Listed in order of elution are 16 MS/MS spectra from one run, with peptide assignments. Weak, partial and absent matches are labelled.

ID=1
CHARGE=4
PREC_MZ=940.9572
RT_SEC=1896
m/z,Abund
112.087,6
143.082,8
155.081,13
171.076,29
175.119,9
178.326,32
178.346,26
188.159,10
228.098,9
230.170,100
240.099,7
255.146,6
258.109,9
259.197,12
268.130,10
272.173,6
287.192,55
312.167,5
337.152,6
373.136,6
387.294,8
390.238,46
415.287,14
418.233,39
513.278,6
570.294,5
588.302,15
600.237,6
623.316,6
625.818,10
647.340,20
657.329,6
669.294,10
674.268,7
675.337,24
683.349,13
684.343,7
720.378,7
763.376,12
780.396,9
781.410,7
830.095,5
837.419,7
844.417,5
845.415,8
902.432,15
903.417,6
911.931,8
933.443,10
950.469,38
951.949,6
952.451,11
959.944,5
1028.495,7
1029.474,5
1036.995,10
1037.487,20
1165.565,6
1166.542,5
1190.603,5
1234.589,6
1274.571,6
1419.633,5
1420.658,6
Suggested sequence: (+229.16)-GMP(+15.99)GSP(+15.99)GGP(+15.99)GSDGK(+229.16)P(+15.99)GPPGSQGESGRP(+15.99)GPP(+15.99)GPSGPR - 45% or (+229.16)-GMP(+15.99)GSP(+15.99)GGP(+15.99)GSDGK(+229.16)PGPP(+15.99)GSQGESGRP(+15.99)GPP(+15.99)GPSGPR - 20% or another sequence or form - 35%
Marked peaks (top candidate): 230.170: tag ion, 287.192: b1, 390.238: a2, 418.233: b2, 950.469: y10, 171.076: int. P(+15.99)G, 675.337: b5, 647.340: a5, 588.302: b4, 902.432: b8, 415.287: int. GK(+229.16), 155.081: int. GP, 683.349: y7, 259.197: a1, 763.376: y8-NH3, 952.451: y20^2 iso1, 625.818: y13^2, 933.443: y10-NH3, 1036.995: y22^2, 268.130: int. P(+15.99)GP, 258.109: int. P(+15.99)GS, 175.119: y1, 780.396: y8, 228.098: int. P(+15.99)GG, 845.415: b7, 143.082: int. P(+15.99)G-CO, 387.294: int. GK(+229.16)-CO, 837.419: y9, 1028.495: y22-NH3^2, 240.099: int. P(+15.99)GS-H2O, 272.173: y2, 903.417: y19^2, 951.949: y20^2, 255.146: y2-NH3, 1274.571: b12, 373.136: int. P(+15.99)GSD, 513.278: y5, 112.087: immonium R-NH3, 657.329: b5-H2O, 570.294: y6, 312.167: y3-NH3

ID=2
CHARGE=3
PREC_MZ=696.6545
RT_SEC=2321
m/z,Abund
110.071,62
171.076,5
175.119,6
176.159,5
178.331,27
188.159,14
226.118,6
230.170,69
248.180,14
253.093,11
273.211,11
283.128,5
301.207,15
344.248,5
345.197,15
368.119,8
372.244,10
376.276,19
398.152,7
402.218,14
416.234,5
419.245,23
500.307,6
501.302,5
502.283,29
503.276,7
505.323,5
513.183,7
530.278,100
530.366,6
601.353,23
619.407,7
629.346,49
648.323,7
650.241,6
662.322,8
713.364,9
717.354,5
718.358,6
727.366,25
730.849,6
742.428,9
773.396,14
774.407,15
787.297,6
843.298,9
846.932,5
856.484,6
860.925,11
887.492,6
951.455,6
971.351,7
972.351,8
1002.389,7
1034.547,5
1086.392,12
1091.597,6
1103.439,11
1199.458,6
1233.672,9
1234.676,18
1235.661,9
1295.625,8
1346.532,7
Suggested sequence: (+229.16)-DGQVINETSQHHDDLE, carrying a sodium ion in place of a proton (+21.982 Da) at an undetermined site - 90%
Marked peaks: 530.278: b3, 230.170: tag ion, 110.071: immonium H, 629.346: b4, 502.283: a3, 601.353: a4, 345.197: b1, 402.218: b2, 1103.439: y9, 253.093: int. HD, 742.428: b5, 368.119: int. HDD, 513.183: y4, 1346.532: y11, 398.152: y3, 1002.389: y8, 650.241: y5, 856.484: b6, 951.455: b15-NH3^2, 787.297: y6, 283.128: y2

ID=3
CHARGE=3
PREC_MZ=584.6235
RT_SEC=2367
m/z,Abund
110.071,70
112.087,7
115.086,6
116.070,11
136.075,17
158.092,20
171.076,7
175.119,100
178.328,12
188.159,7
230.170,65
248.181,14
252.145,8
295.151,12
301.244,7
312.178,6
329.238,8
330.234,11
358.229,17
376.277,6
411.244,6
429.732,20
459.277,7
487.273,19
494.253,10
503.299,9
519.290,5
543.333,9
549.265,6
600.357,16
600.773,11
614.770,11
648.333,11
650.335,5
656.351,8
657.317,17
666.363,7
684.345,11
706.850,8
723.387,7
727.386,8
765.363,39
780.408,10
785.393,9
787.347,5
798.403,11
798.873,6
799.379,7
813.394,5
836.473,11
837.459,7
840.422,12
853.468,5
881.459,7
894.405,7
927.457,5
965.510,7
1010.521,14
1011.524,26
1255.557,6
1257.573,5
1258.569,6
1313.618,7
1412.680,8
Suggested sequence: (+229.16)-QEYDEAGPSIVHR + a sodium ion in place of a proton (+21.982 Da) (site open) - 90%
Marked peaks: 175.119: y1, 110.071: immonium H, 230.170: tag ion, 158.092: y1-NH3, 487.273: b2, 136.075: immonium Y, 358.229: b1, 295.151: y2-NH3, 330.234: a1, 836.473: y8, 112.087: immonium R-NH3, 965.510: y9, 459.277: a2, 312.178: y2, 411.244: y3, 650.335: b3, 787.347: b4

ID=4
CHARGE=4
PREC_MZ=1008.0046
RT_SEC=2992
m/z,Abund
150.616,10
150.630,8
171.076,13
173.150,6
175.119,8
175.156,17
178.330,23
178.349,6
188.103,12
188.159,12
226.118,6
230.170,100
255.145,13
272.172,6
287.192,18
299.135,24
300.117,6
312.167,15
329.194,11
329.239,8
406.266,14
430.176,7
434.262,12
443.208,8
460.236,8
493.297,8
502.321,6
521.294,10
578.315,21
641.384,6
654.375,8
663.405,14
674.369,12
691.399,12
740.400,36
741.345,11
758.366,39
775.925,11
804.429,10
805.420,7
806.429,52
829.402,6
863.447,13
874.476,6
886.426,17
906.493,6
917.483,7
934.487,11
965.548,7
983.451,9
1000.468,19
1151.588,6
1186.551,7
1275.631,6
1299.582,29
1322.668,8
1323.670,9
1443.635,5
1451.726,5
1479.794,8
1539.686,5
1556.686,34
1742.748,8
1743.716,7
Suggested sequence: no peptide assigned

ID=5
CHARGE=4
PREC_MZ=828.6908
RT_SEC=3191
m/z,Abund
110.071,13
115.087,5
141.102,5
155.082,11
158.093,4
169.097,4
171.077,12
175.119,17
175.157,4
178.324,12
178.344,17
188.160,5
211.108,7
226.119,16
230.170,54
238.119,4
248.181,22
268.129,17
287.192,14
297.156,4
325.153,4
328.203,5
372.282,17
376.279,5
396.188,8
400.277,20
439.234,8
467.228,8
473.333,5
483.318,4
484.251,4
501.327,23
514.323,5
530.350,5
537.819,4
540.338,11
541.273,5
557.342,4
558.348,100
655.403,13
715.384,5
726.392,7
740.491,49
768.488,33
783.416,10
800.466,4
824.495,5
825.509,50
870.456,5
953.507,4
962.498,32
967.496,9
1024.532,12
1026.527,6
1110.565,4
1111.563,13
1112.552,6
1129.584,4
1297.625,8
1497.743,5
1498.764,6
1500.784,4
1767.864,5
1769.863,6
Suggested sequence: (+229.16)-GLTGPIGPP(+15.99)GPAGAPGDK(+229.16)GESGPSGPAGPTGAR - 70% or another sequence or form - 30%
Marked peaks: 558.348: b4, 230.170: tag ion, 825.509: b7, 740.491: a6, 768.488: b6, 962.498: y19^2, 501.327: b3, 400.277: b2, 268.129: int. GPP(+15.99), 175.119: y1, 372.282: a2, 226.119: int. GPA, 287.192: b1, 655.403: b5, 1111.563: y13, 1024.532: y12, 171.077: int. P(+15.99)G, 155.082: int. GP, 540.338: b4-H2O, 783.416: y9, 967.496: y11, 1297.625: y15, 396.188: int. P(+15.99)GPAG, 467.228: int. P(+15.99)GPAGA, 726.392: y8, 211.108: int. PP(+15.99), 1026.527: y21^2, 530.350: a4, 870.456: y10, 541.273: y6-NH3, 141.102: int. PA-CO, 473.333: a3, 953.507: y19-H2O^2, 158.093: y1-NH3, 325.153: int. GPP(+15.99)G, 483.318: b3-H2O, 1110.565: y23^2, 169.097: int. PA, 297.156: int. PAGA, 484.251: y11^2

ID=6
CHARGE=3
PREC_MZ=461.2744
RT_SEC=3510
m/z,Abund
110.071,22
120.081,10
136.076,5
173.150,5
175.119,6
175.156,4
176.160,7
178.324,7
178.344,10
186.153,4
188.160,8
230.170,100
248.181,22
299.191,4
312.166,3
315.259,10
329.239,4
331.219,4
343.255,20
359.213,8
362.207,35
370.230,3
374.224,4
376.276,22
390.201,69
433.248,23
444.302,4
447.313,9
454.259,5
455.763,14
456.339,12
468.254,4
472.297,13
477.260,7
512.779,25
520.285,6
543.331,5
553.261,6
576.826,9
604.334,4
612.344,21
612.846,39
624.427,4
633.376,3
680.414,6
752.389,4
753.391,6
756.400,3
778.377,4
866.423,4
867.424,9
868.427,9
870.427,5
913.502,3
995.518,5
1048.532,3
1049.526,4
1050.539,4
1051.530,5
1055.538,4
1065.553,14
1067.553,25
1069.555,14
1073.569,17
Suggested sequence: (+229.16)-LEAALGEAK(+229.16) plus a sodium ion in place of a proton (+21.982 Da), site not determined - 40% or another sequence or form - 60%
Marked peaks: 230.170: tag ion, 376.276: y1, 343.255: b1, 455.763: y7^2, 472.297: b2, 315.259: a1, 447.313: y2, 520.285: y8^2, 543.331: b3, 444.302: a2

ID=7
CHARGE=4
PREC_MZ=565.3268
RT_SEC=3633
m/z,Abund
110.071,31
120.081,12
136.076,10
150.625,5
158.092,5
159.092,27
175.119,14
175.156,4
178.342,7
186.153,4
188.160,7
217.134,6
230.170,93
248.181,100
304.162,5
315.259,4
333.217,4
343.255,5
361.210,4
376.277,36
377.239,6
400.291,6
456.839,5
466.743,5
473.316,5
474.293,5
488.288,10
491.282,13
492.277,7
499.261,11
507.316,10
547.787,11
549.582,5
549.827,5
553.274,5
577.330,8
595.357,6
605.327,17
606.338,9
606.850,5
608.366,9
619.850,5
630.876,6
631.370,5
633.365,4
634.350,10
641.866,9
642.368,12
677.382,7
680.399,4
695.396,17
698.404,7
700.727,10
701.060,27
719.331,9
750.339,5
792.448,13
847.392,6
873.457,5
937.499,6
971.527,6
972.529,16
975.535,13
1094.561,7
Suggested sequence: (+229.16)-MQK(+229.16)EITALAPSTMK(+229.16) with a sodium ion in place of a proton (+21.982 Da) (unlocalised) - 90%
Marked peaks: 230.170: tag ion, 376.277: y1, 695.396: y4, 792.448: y5, 642.368: b7^2 iso1, 507.316: y2, 606.338: b6^2, 641.866: b7^2, 608.366: y3, 677.382: y4-H2O, 698.404: b8^2, 631.370: y10^2, 361.210: b1, 333.217: a1, 633.365: y13^3

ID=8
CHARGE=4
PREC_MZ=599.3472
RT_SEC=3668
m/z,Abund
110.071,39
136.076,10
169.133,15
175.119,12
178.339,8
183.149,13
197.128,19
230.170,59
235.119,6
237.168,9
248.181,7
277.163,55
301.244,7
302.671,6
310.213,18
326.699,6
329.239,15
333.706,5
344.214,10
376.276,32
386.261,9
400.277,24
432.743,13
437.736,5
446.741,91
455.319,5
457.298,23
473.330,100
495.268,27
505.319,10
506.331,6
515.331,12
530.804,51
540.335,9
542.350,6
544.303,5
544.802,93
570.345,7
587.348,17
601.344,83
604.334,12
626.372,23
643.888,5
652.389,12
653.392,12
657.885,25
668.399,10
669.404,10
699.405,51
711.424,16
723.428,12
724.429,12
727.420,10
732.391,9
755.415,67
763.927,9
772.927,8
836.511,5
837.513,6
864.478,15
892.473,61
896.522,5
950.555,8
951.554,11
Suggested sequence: (+229.16)-VAPEEHPVLLT(-18.01)EAPLNPK(+229.16) - 85% or (+229.16)-VAPEEHPVLLTE(-18.01)APLNPK(+229.16) - 5%
Modified residues: a TMT 6/10/11-plex tag on the N-terminus, dehydration on T11 and a TMT 6/10/11-plex tag on K18 | Molecular formula: C105[13C]8H182N24[15N]2O30 | Theoretical neutral mass: 2393.3724 Da | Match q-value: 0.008
Marked peaks (top candidate): 473.330: y2, 544.802: b8^2, 446.741: b6^2, 601.344: b9^2, 755.415: b5, 892.473: b6, 230.170: tag ion, 699.405: b11^2, 110.071: immonium H, 376.276: y1, 495.268: b7^2, 657.885: b10^2, 400.277: b2, 626.372: b4, 197.128: int. PV, 310.213: int. PVL, 329.239: b1, 864.478: a6, 169.133: int. PV-CO, 727.420: a5, 763.927: b12^2, 237.168: y2^2, 570.345: y3-NH3, 301.244: a1, 506.331: int. PVLLT(-18.01), 235.119: int. HP, 455.319: y2-H2O, 437.736: b6-H2O^2

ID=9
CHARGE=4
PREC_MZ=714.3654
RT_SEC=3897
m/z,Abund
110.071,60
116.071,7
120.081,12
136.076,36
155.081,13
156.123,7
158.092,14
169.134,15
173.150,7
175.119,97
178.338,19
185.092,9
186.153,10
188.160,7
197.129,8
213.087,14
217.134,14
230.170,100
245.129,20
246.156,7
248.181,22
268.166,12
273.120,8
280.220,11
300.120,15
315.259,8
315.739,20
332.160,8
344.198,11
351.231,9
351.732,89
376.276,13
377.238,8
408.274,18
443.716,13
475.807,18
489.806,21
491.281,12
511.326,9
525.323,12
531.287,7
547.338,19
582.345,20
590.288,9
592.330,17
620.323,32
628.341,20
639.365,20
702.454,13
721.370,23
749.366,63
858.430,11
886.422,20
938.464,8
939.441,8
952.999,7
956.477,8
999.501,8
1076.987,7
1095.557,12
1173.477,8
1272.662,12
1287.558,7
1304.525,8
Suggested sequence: no peptide assigned

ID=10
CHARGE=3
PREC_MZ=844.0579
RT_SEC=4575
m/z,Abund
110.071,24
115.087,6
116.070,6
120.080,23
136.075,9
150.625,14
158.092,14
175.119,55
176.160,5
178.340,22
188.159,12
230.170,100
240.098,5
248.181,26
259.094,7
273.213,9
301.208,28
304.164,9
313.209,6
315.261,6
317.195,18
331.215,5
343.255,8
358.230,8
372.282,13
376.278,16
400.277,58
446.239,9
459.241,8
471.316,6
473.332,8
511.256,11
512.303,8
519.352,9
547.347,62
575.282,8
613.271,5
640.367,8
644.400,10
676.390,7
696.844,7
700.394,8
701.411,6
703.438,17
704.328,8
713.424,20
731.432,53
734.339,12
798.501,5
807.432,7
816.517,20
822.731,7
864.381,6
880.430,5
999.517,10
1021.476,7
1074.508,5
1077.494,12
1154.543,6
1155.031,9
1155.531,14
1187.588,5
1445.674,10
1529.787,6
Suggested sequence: (+229.16)-M(+15.99)AQQMLDLEEQLEEEEAAR, carrying a sodium ion in place of a proton (+21.982 Da) at an undetermined site - 60% or (+229.16)-MAQQM(+15.99)LDLEEQLEEEEAAR and a sodium ion in place of a proton (+21.982 Da), position not fixed by the fragments - 25%
Marked peaks (top candidate): 230.170: tag ion, 175.119: y1, 317.195: y3, 158.092: y1-NH3, 734.339: y12^2, 1077.494: y18^2, 999.517: b7-CH4SO, 446.239: y4, 512.303: b3-CH4SO, 575.282: y5, 704.328: y6, 640.367: b4-CH4SO, 822.731: parent-CH4SO^3, 1074.508: y9, 613.271: y10^2

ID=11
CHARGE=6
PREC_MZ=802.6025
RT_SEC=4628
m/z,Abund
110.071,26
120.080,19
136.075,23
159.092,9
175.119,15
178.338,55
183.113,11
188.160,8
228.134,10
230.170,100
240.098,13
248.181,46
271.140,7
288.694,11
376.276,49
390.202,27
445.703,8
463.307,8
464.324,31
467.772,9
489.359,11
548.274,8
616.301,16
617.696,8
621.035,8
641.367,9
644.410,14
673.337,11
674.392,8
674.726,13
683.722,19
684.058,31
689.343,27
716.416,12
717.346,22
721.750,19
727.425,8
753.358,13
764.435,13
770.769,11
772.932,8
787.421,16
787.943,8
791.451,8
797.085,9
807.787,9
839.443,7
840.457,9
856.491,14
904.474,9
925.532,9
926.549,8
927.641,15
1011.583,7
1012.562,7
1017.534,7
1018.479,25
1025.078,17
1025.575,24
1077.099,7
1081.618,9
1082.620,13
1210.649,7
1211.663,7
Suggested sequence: (+229.16)-K(+229.16)VHEEEIRELQAQLQEQQVQVEMDMSK(+229.16)PDLTAALR picked at isotope +3 - 75% or (+229.16)-K(+229.16)VHEEEIRELQAQLQ(+0.98)EQQVQVEMDMSK(+229.16)PDLTAALR picked at isotope +2 - 5% or another sequence or form - 20%
Marked peaks (top candidate): 230.170: tag ion, 684.058: b13^3 iso1, 110.071: immonium H, 1025.575: b13^2 iso1, 683.722: b13^3, 1025.078: b13^2, 175.119: y1, 644.410: y6, 856.491: y8, 716.416: y11^2, 925.532: b11^2, 797.085: y19^3, 1081.618: b14^2, 839.443: y13^2, 1017.534: y16^2

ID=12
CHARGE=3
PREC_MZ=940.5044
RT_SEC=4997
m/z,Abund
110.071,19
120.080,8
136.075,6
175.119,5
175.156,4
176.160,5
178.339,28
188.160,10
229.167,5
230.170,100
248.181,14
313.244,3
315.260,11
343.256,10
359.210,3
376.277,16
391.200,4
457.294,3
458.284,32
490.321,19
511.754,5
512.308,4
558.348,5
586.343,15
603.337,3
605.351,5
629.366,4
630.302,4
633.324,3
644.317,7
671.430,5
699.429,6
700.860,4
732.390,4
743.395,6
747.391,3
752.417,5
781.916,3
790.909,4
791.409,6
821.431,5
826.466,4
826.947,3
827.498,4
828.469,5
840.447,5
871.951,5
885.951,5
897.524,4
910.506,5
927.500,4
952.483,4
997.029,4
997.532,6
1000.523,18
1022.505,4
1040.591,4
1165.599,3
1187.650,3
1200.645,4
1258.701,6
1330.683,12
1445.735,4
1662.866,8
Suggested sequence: (+229.16)-IDQLEGDHQLIQEALIFDNK(+229.16) and a sodium ion in place of a proton (+21.982 Da), position not fixed by the fragments - 90%
Marked peaks: 230.170: tag ion, 458.284: b2, 490.321: y2, 110.071: immonium H, 376.277: y1, 586.343: b3, 315.260: a1, 343.256: b1, 120.080: immonium F, 644.317: b9^2, 699.429: b4, 605.351: y3, 821.431: b12^2, 752.417: y4, 885.951: b13^2, 671.430: a4, 828.469: b5, 558.348: a3, 700.860: b10^2, 1022.505: b7, 1165.599: b18^2

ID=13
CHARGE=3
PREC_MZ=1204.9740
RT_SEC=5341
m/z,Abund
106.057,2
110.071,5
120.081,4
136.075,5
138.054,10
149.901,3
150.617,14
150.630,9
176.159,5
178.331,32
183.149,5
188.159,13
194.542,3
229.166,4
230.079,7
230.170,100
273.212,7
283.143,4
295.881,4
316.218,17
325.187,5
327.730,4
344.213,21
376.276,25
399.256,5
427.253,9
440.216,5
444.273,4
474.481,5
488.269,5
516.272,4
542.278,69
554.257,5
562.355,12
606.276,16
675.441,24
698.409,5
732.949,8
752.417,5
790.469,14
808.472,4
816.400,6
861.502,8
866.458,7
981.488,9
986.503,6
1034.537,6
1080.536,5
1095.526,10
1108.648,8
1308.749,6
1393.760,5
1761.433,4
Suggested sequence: (+229.16)-NM(+15.99)DPLNDNVTSLLNASSDK(+229.16)FVADLWK(+229.16) picked at isotope +2 - 75% or (+229.16)-NM(+15.99)DPLNDNVTSLLN(+0.98)ASSDK(+229.16)FVADLWK(+229.16) picked at isotope +1 - 5% or (+229.16)-NM(+15.99)DPLNDN(+0.98)VTSLLNASSDK(+229.16)FVADLWK(+229.16) picked at isotope +1 - 5% or another sequence or form - 15%
Marked peaks (top candidate): 230.170: tag ion, 542.278: b3-CH4SO, 376.276: y1, 675.441: y3, 344.213: b1, 316.218: a1, 606.276: b3, 790.469: y4, 562.355: y2, 1095.526: b8-CH4SO, 427.253: b2-CH4SO, 981.488: b7-CH4SO, 861.502: y5, 732.949: y8^2, 866.458: b6-CH4SO, 440.216: int. DPLN, 554.257: int. PLNDN, 325.187: int. PLN, 752.417: b5-CH4SO, 120.081: immonium F

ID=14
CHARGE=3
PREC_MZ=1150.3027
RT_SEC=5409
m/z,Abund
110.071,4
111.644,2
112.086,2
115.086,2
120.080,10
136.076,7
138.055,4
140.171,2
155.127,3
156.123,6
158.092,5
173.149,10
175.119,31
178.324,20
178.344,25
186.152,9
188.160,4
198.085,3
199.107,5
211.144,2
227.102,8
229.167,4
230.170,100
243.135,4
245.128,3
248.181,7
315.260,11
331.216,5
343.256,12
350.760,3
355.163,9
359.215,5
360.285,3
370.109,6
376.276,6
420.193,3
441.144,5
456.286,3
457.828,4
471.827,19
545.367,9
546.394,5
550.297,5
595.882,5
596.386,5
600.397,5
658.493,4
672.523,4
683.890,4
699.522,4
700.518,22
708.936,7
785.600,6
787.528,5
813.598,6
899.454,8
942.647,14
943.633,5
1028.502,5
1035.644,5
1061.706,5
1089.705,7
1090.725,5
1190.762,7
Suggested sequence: (+229.16)-IK(+229.16)IEFTPEQIEEFK(+229.16)EAFMLFDR picked at isotope +1 - 99%
Modified residues: a TMT 6/10/11-plex tag on the N-terminus, a TMT 6/10/11-plex tag on K2 and a TMT 6/10/11-plex tag on K14 | Molecular formula: C153[13C]12H254N31[15N]3O43S | Theoretical neutral mass: 3446.8768 Da | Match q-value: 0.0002
Marked peaks: 230.170: tag ion, 175.119: y1, 700.518: b2, 471.827: b4^2, 942.647: b4, 343.256: b1, 315.260: a1, 120.080: immonium F, 355.163: int. PEQ, 545.367: b5^2, 899.454: y7, 708.936: b8^2, 1190.762: b6, 1089.705: b5, 785.600: a3, 813.598: b3, 596.386: b6^2 iso1, 158.092: y1-NH3, 600.397: int. K(+229.16)IE, 595.882: b6^2, 550.297: y4, 1028.502: y8, 672.523: a2, 420.193: y3-NH3, 350.760: b2^2, 112.086: immonium R-NH3

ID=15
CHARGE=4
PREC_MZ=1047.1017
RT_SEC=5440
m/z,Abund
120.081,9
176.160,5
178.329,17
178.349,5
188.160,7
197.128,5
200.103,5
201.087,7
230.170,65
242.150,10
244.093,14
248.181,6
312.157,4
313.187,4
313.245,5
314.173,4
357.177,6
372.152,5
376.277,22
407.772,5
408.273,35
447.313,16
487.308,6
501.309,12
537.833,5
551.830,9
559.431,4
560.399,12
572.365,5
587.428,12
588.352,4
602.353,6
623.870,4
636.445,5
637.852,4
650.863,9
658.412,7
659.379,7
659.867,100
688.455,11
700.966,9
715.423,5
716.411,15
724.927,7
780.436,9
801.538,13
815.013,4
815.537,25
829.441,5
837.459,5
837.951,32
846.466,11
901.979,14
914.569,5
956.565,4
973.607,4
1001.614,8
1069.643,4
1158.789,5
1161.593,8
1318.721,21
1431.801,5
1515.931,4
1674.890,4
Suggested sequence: (+229.16)-K(+229.16)LDGETTDLQDQIAELQAQIDELK(+229.16)LQLAK(+229.16) picked at isotope +1 - 95%
Modified residues: a TMT 6/10/11-plex tag on the N-terminus, a TMT 6/10/11-plex tag on K1, a TMT 6/10/11-plex tag on K24 and a TMT 6/10/11-plex tag on K29 | Molecular formula: C173[13C]16H319N41[15N]4O59 | Theoretical neutral mass: 4183.3763 Da | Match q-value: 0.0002
Marked peaks: 659.867: b8^2, 230.170: tag ion, 408.273: b3^2, 837.951: b11^2, 815.537: b3, 376.277: y1, 1318.721: b8, 447.313: y2, 716.411: b9^2, 901.979: b12^2, 244.093: int. QD, 801.538: y5, 501.309: b5^2, 587.428: b1, 560.399: y3, 688.455: y4, 242.150: int. LQ, 650.863: b8-H2O^2, 780.436: b10^2, 700.966: y8^2, 551.830: b6^2, 1001.614: b5, 201.087: int. AE, 602.353: b7^2, 357.177: int. DLQ, 372.152: int. QDQ, 914.569: y12^2, 1158.789: y6, 715.423: int. DELK(+229.16), 829.441: b11-NH3^2, 200.103: int. QA, 636.445: y7^2, 1431.801: b9, 559.431: a1, 973.607: a5, 815.013: y10^2, 1674.890: b11, 314.173: int. IAE, 313.187: int. QIA, 1515.931: y9

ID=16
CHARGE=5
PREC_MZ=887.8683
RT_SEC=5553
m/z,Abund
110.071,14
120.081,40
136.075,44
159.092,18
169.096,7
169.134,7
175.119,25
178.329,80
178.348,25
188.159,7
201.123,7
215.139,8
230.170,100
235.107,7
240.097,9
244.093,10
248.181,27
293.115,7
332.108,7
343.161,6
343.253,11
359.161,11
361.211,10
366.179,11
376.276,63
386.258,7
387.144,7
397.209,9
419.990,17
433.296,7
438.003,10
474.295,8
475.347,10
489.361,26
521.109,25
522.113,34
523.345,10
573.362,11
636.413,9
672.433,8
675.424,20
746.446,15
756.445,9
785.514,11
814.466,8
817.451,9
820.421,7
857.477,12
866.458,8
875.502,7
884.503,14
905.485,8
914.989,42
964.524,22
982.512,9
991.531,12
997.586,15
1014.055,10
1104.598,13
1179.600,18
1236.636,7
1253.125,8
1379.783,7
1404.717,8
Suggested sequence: (+229.16)-MLVVLLQGTREEDDVVSEDLVQQDVQDLYEAGELK(+229.16) picked at isotope +1 - 90%
Modified residues: a TMT 6/10/11-plex tag on the N-terminus and a TMT 6/10/11-plex tag on K35 | Molecular formula: C187[13C]8H319N45[15N]2O67S | Theoretical neutral mass: 4433.2929 Da | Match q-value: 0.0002
Marked peaks: 230.170: tag ion, 376.276: y1, 136.075: immonium Y, 914.989: b14^2, 489.361: y2, 964.524: b15^2, 675.424: y4, 1179.600: b19^2, 857.477: b13^2, 573.362: b3, 785.514: b5, 361.211: b1, 1014.055: b16^2, 982.512: y15^2, 474.295: b2, 672.433: b4, 875.502: y6, 332.108: int. SED, 343.161: int. QDV

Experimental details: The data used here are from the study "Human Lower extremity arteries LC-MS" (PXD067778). The biological material was derived from Homo sapiens. Sample details: material: lower extremity artery. Proteins were digested with trypsin. The mass spectrometer used was TripleTOF 5600, with HCD as the fragmentation method.